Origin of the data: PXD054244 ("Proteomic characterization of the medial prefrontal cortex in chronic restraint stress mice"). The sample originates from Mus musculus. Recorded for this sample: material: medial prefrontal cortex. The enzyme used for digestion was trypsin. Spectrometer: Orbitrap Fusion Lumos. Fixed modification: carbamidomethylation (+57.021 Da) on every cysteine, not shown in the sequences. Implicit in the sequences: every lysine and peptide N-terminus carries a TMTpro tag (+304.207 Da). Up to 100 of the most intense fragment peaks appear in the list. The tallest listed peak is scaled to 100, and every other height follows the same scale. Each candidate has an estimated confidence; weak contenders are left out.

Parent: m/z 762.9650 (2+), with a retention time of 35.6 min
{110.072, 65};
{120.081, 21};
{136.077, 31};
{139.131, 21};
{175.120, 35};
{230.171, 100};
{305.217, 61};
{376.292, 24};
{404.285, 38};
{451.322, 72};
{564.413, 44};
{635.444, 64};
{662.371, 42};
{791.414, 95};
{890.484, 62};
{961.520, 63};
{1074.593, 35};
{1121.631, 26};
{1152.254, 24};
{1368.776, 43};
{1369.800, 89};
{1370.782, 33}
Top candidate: VEEEVALK - 99%
Mods: only the fixed ones
Formula: C56[13C]14H119N11[15N]4O21
Calculated monoisotopic mass: 1523.9056 Da
Precursor error: +6.5 ppm
Share of listed intensity explained: 48%
Protein match: Serine/threonine-protein phosphatase 2B catalytic subunit gamma isoform (Ppp3cc, P48455)
Protein positions: 52-59
Residues whose order the peaks leave open: none
Fragment annotation: 791.414 -> b4 | 451.322 -> y1 | 635.444 -> y3 | 961.520 -> b6 | 890.484 -> b5 | 305.217 -> whole tag | 662.371 -> b3 | 404.285 -> b1 | 376.292 -> a1